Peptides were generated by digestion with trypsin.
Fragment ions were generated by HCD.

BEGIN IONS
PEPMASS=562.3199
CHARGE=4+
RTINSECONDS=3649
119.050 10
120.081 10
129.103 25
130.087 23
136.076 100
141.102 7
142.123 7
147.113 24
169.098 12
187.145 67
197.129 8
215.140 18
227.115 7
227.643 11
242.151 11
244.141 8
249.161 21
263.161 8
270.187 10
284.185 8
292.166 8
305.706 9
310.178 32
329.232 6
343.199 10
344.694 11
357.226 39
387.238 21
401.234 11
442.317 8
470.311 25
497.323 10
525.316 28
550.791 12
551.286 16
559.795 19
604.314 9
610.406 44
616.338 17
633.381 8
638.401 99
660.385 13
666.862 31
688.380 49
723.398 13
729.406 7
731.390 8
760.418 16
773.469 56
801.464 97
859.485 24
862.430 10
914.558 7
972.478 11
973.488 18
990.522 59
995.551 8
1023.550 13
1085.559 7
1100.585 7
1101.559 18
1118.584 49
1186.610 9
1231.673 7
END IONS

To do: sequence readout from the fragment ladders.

From precursor m/z 562.3199 and charge 4+, the neutral mass comes to 2245.250 Da.

y series read C-terminus first; origin at water plus a proton (19.018):
y1 147.113: +128.095 = K
y2 310.178: +163.065 = Y
y4 604.314: +294.136 = tentatively F + F
y5 760.418: +156.104 = R
y6 859.485: +99.067 = V
y7 990.522: +131.037 = M
y8 1118.584: +128.062 = Q
y9 1231.673: +113.089 = L/I
Spacing between the final y ion and MH+: 1014.58 = a stretch that the mass alone does not identify

We read the b series from the N-terminus, starting from a proton (1.007):
b ion 357.226: +356.219 = a stretch that the mass alone does not identify
b ion 470.311: +113.085 = L/I
b ion 638.401: +168.090 = tentatively A + P, order unknown
b ion 801.464: +163.063 = Y

The complement of y 1231.673 lies 214.13 from b 801.464: tentatively L/I + T, order unknown

Reading, N- to C-terminus: [356.219 Da]L[168.090 Da]Y[214.13 Da]LQMVR[294.136 Da]YK (unresolved stretches are given as masses). Any L could be I.

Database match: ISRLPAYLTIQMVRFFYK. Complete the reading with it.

356.219 Da is ISR, whose residues add up to 356.217.
168.090 Da is PA, whose residues add up to 168.090.
214.13 Da is LT, whose residues add up to 214.132.
294.136 Da is FF, whose residues add up to 294.137.
Whole peptide: calculated 2245.245 Da, measured 2245.250.

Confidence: 99%
Peak identities:
mz,ion
147.113,y1 +K
310.178,y2 +Y
604.314,y4 +FF
760.418,y5 +R
859.485,y6 +V
990.522,y7 +M
1118.584,y8 +Q
559.795,y8(2+)
1231.673,y9 +I
616.338,y9(2+)
666.862,y10(2+) +T
723.398,y11(2+) +L
357.226,b3 +ISR
470.311,b4 +L
284.185,b5(2+) +P
638.401,b6 +A
801.464,b7 +Y
401.234,b7(2+)
129.103,y1-H2O
130.087,y1-NH3
292.166,y2-H2O
1101.559,y8-NH3
551.286,y8-NH3(2+)
329.232,a3
442.317,a4
610.406,a6
773.469,a7
141.102,internal-PA-CO
169.098,internal-PA
187.145,internal-LT-CO
197.129,internal-LT-H2O
215.140,internal-LT
242.151,internal-IQ
244.141,internal-SR
343.199,internal-TIQ
120.081,immonium F
136.076,immonium Y